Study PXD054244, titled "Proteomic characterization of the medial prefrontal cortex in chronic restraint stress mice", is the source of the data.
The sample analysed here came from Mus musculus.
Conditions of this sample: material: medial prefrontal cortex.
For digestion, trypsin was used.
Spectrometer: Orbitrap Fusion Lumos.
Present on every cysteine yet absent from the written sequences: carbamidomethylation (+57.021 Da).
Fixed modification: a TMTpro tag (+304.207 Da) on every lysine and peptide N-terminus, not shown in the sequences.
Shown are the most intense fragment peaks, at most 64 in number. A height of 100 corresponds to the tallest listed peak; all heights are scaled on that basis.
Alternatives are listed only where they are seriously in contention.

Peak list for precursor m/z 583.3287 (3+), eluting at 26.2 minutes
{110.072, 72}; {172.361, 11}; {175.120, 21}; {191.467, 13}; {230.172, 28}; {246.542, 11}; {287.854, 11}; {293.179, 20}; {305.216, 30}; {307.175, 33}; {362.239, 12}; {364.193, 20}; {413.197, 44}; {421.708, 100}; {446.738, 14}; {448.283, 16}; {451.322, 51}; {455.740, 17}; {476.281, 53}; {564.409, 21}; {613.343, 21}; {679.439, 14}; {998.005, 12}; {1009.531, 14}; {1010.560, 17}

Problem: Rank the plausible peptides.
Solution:
1. GNHNDLNDLK (confidence 99%)

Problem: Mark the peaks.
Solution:
110.072 → imm(H)
305.216 → intact tag
307.175 → b3^2+
362.239 → b1
364.193 → b4^2+
413.197 → b5-NH3^2+
421.708 → b5^2+
448.283 → a2
451.322 → y1
476.281 → b2
564.409 → y2
613.343 → b3
679.439 → y3

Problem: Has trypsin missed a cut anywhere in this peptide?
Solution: None.

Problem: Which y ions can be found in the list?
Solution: y1, y2 and y3.

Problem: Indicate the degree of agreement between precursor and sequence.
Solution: Compared with the calculated m/z (583.3243), the error amounts to +7.6 ppm.